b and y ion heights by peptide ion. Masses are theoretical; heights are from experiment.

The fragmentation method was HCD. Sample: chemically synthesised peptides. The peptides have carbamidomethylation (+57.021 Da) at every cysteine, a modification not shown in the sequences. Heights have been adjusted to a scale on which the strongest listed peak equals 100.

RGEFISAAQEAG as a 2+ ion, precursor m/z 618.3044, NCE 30
147.076 31 y2+
276.119 10 y3+
381.201 24 b7++
404.178 5 y4+
416.719 69 b8++
475.215 3 y5+
480.749 11 b9++
490.241 10 b4+
545.270 51 b10++
603.325 48 b5+
690.357 27 b6+
761.394 100 b7+
832.431 99 b8+
960.490 78 b9+
1089.532 36 b10+

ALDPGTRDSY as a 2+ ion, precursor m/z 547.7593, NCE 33
182.081 4 y1+
185.128 25 b2+
269.113 1 y2+
300.155 14 b3+
398.185 55 y7++
455.699 6 y8++
540.241 2 y4+
641.289 4 y5+
698.310 19 y6+
795.363 100 y7+
910.390 20 y8+

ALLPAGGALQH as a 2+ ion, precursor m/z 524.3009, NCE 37
156.077 100 y1+
185.128 95 b2+
284.135 21 y2+
298.213 6 b3+
375.698 60 y8++
397.219 16 y3+
432.240 3 y9++
468.257 12 y4+
525.278 9 y5+
580.345 1 b7+
582.299 61 y6+
653.337 60 y7+
750.389 65 y8+
863.473 3 y9+

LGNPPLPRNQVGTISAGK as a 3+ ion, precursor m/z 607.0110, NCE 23
171.113 4 b2+
285.156 27 b3+
382.208 4 b4+
480.275 2 b9++
544.304 2 b10++
592.345 3 b6+
593.838 2 b11++
614.344 16 y12++
633.357 5 y7+
670.886 2 y13++
719.412 51 y14++
767.939 100 y15++
824.960 6 y16++
853.471 16 y17++

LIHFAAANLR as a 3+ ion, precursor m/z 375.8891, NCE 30
175.119 47 y1+
288.203 31 y2+
364.234 57 b3+
402.246 100 y3+
473.283 78 y4+
511.303 18 b4+
544.320 37 y5+
582.340 41 b5+
615.357 30 y6+
653.377 18 b6+
762.426 66 y7+

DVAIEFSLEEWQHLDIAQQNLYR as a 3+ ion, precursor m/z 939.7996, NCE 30
175.119 14 y1+
215.103 69 b2+
286.140 100 b3+
338.182 7 y2+
399.224 14 b4+
451.266 3 y3+
528.266 8 b5+
565.309 8 y4+
685.862 11 y11++
693.368 12 y5+
821.426 17 y6+
842.931 12 y13++
892.464 34 y7+
907.453 13 y14++
963.468 10 b16++
971.974 17 y15++
1005.548 19 y8+
1028.516 16 y16++
1072.032 37 y17++
1120.575 33 y9+
1145.566 41 y18++
1210.088 39 y19++
1233.659 23 y10+
1266.630 13 y20++
1302.148 14 y21++
1370.718 28 y11+
1498.776 9 y12+

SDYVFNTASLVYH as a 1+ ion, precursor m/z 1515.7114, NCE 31
156.077 78 y1+
319.140 100 y2+
366.130 97 b3+
418.208 45 y3+
465.198 75 b4+
531.293 19 y4+
612.266 34 b5+
618.325 63 y5+
689.362 33 y6+
726.309 16 b6+
790.409 31 y7+
827.357 39 b7+
898.394 23 b8+
904.452 21 y8+
985.426 17 b9+